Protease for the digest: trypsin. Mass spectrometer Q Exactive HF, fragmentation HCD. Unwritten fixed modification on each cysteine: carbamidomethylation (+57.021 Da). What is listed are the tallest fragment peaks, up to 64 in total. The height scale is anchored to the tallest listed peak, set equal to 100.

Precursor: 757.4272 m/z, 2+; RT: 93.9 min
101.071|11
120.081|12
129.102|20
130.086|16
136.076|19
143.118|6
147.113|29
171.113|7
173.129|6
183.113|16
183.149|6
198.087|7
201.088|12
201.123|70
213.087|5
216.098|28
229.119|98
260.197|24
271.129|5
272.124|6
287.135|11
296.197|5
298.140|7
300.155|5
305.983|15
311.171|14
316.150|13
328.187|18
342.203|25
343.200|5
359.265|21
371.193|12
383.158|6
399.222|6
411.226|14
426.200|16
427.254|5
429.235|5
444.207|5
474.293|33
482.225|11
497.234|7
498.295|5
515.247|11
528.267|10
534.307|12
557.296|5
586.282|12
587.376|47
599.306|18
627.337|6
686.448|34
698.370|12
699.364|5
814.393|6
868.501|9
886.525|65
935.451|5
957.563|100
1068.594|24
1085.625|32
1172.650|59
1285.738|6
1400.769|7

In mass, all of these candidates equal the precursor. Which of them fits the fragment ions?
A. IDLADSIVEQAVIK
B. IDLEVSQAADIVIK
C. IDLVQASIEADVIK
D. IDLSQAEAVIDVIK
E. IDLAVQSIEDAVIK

Selected: D, IDLSQAEAVIDVIK. A count of matched b and y ions gives 9 for A, 9 for B, 9 for C, 16 for D and 8 for E.

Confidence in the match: 0.99
Assignments: 147.11 [y1], 260.20 [y2], 359.27 [y3], 474.29 [y4], 587.38 [y5], 686.45 [y6], 886.53 [y8], 957.56 [y9], 1085.63 [y10], 1172.65 [y11], 1285.74 [y12], 1400.77 [y13], 229.12 [b2], 342.20 [b3], 429.24 [b4], 557.30 [b5], 129.10 [y1-H2O], 130.09 [y1-NH3], 1068.59 [y10-NH3], 534.31 [y10-H2O 2+], 411.23 [b4-H2O], 201.12 [a2], 143.12 [internal AV-CO], 171.11 [internal AV], 198.09 [internal SQ-H2O], 201.09 [internal AE], 216.10 [internal SQ], 272.12 [internal AEA], 287.14 [internal SQA], 298.14 [internal DLS-H2O], 300.16 [internal EAV], 316.15 [internal DLS], 328.19 [internal VID], 371.19 [internal AEAV], 399.22 [internal AVID], 427.25 [internal VIDV], 444.21 [internal DLSQ], 101.07 [imm. Q]